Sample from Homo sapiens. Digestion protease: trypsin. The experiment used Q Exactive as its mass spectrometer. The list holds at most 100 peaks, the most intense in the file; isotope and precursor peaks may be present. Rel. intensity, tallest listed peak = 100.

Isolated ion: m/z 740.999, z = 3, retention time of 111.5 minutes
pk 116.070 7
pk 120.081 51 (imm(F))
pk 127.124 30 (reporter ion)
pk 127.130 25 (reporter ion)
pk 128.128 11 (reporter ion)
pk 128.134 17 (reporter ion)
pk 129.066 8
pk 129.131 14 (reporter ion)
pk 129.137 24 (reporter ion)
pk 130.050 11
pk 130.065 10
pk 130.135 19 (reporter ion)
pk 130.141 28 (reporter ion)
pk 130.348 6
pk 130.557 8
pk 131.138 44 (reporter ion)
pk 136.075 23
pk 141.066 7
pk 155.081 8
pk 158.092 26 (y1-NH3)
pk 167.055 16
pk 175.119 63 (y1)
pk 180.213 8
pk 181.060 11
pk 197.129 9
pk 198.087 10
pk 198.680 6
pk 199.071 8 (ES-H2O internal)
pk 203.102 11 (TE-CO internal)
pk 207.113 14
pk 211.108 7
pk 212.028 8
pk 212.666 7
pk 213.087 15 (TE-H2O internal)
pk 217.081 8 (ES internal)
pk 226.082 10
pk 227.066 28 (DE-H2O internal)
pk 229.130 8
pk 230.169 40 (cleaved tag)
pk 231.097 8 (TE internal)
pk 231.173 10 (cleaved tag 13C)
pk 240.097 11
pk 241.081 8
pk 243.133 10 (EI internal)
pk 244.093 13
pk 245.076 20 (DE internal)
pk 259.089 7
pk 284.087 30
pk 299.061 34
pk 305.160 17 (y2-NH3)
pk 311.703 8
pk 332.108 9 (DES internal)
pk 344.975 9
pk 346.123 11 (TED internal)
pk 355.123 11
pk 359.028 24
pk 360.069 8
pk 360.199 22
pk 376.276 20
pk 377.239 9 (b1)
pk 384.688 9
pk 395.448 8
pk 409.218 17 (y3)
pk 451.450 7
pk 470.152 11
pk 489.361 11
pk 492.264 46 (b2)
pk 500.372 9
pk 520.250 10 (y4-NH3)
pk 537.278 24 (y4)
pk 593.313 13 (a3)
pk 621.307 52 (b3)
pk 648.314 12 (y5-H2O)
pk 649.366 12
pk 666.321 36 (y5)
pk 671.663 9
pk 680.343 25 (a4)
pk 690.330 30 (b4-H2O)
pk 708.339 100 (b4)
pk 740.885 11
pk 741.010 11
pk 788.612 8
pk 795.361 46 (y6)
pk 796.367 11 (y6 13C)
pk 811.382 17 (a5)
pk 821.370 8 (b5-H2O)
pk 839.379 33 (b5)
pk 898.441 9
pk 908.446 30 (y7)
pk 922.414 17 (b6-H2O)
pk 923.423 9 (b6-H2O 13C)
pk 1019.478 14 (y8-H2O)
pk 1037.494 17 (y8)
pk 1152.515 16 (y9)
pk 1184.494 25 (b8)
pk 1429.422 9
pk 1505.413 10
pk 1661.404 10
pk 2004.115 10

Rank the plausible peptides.
(tmt)-FDESMTEDEIEEQSFR
Match probability: 0.99
Other candidates: none found

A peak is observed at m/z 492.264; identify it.
That's b2 at m/z 492.264, in other words the first 2 residues (FD), charge 1+.

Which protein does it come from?
Centrosome-associated protein 350 (CEP350, Q5VT06), residues 1610 to 1625.